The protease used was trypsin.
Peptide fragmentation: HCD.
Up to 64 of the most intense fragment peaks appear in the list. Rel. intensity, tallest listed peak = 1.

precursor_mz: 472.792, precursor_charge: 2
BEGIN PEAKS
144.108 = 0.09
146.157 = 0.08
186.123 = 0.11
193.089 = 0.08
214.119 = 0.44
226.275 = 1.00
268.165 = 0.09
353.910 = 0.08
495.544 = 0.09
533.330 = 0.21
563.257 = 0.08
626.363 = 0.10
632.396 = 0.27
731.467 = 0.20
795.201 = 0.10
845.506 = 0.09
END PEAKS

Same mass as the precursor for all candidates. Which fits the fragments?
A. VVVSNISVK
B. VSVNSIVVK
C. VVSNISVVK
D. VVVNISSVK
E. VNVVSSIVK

E. b and y ions with a match: 1 for A, 1 for B, 1 for C, 2 for D and 5 for E.

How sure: almost certain
Peak assignments:
| m/z | ion |
|---|---|
| 186.123 | a2 |
| 214.119 | b2 |
| 533.330 | y5 |
| 632.396 | y6 |
| 731.467 | y7 |
| 845.506 | y8 |